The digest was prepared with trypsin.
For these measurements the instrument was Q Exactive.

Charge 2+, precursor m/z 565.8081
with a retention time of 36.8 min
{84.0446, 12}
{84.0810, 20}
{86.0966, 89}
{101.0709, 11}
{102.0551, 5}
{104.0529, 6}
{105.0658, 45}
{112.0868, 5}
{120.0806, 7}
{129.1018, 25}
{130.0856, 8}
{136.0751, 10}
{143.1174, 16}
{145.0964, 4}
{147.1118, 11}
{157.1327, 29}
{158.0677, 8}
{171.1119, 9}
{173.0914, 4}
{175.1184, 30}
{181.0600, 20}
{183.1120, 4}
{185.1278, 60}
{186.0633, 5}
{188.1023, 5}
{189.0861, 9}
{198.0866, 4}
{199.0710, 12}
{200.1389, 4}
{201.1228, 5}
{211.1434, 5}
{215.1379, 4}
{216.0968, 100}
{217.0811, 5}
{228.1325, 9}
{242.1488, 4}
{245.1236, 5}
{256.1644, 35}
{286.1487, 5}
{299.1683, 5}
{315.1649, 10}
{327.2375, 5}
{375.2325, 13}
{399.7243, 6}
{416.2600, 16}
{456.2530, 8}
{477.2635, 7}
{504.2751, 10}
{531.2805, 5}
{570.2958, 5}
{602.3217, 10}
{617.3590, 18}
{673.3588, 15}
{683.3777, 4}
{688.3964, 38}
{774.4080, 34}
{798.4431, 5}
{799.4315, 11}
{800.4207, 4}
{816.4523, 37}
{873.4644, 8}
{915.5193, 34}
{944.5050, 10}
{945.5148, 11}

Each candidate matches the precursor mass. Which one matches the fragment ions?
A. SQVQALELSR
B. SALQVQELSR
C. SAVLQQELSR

Answer: A

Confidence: 99%
Peak labels:
imm(E-18): 84.0446
imm(L/I): 86.0966
imm(Q): 101.0709
imm(E): 102.0551
imm(R-17): 112.0868
y1: 175.1184
internal LS-18: 183.1120
a2: 188.1023
b2-18: 198.0866
b2-17: 199.0710
internal QV-28: 200.1389
internal LS: 201.1228
b2: 216.0968
internal QV: 228.1325
y2-17: 245.1236
internal VQA: 299.1683
b3: 315.1649
y3: 375.2325
y7-18^2: 399.7243
y4: 504.2751
y5: 617.3590
y6: 688.3964
y7-18: 798.4431
y7-17: 799.4315
y7: 816.4523
y8: 915.5193
Likely co-fragmented peptide: IAAVTAADIQR, 2+, precursor 564.82. Ions: b2 185.1278, b3 256.1644, y3 416.2600, y5 602.3217, y6 673.3588, y7 774.4080, y9 944.5050